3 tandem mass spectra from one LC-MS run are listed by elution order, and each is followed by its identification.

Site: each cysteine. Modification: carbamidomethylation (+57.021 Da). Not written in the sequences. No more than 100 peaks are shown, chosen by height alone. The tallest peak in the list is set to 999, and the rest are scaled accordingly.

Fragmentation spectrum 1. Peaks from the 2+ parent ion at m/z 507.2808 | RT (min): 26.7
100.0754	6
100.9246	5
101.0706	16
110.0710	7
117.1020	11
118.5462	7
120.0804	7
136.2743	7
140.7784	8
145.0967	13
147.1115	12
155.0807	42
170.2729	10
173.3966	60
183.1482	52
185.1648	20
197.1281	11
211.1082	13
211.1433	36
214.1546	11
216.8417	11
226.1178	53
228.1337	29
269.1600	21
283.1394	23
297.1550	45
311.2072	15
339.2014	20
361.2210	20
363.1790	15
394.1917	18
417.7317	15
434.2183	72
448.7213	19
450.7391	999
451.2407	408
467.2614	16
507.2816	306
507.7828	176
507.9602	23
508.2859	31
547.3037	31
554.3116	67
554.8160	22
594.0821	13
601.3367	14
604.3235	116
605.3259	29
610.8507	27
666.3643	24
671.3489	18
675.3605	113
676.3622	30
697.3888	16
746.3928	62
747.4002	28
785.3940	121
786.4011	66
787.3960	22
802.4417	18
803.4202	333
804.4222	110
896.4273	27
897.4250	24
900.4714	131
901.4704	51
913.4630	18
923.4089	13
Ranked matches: {"IPGAAGIAGMR": "firm"}
Monoisotopic mass: 1012.5488 Da
Backbone bonds with an ion: 8 of 10
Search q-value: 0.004
Matched peaks: 155.08 is PG internal | 183.15 is a2 | 211.14 is b2 | 226.12 is PGA internal | 297.16 is PGAA internal | 311.21 is a4 | 339.20 is b4 | 363.18 is y3 | 434.22 is y4 | 450.74 is y10²⁺ | 451.24 is y10²⁺ 13C | 467.26 is b6 | 507.28 is parent²⁺ | 507.78 is parent²⁺ 13C | 508.29 is parent²⁺ 13C2 | 547.30 is y5 | 604.32 is y6 | 605.33 is y6 13C | 675.36 is y7 | 676.36 is y7 13C | 746.39 is y8 | 747.40 is y8 13C | 803.42 is y9 | 804.42 is y9 13C | 900.47 is y10 | 901.47 is y10 13C

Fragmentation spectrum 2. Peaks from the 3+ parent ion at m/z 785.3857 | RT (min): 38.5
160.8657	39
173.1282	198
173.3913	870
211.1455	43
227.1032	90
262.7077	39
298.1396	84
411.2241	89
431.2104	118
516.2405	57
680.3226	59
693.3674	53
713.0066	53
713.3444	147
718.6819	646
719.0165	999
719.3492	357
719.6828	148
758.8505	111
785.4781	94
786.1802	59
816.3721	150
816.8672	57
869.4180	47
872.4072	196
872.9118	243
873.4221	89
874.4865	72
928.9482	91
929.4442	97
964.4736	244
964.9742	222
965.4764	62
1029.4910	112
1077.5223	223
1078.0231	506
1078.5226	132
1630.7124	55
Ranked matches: {"TVPEALLNSAYQQELHEFGHA": "good"}
Monoisotopic mass: 2353.1339 Da
Backbone bonds with an ion: 7 of 20
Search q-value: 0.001
Matched peaks: 173.13 is a2 | 298.14 is PEA internal | 411.22 is PEAL internal | 431.21 is y4 | 718.68 is y19³⁺ | 719.02 is y19³⁺ 13C | 719.35 is y19³⁺ 13C2 | 719.68 is y19³⁺ 13C3 | 758.85 is y13²⁺ | 872.41 is y15²⁺ | 872.91 is y15²⁺ 13C | 928.95 is y16²⁺ | 929.44 is y16²⁺ 13C | 964.47 is y17²⁺ | 964.97 is y17²⁺ 13C | 965.48 is y17²⁺ 13C2 | 1077.52 is y19²⁺ | 1078.02 is y19²⁺ 13C | 1078.52 is y19²⁺ 13C2 | 1630.71 is y14

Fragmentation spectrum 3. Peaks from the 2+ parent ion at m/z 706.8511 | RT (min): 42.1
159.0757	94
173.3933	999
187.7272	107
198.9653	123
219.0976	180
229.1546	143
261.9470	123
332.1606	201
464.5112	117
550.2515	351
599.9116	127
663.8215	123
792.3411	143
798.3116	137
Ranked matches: {"ASLETFTLPYAAE": "good"}
Monoisotopic mass: 1411.6871 Da
Backbone bonds with an ion: 3 of 12
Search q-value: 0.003
Matched peaks: 159.08 is b2 | 219.10 is y2 | 332.16 is PYA internal | 550.25 is y5

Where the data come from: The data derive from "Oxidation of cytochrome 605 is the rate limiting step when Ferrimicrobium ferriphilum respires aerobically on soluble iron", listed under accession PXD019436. Sampled organism(s): Ferrimicrobium acidiphilum DSM 19497. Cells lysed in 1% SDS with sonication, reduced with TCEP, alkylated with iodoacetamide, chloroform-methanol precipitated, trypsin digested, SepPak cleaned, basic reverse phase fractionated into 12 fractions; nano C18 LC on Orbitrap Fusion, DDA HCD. Sample conditions: run type: fraction series; strain: DSM 19497; material: cells; fraction: basic reverse phase fraction 10. Proteolysis: trypsin. Fragmentation: HCD; instrument: Orbitrap Fusion.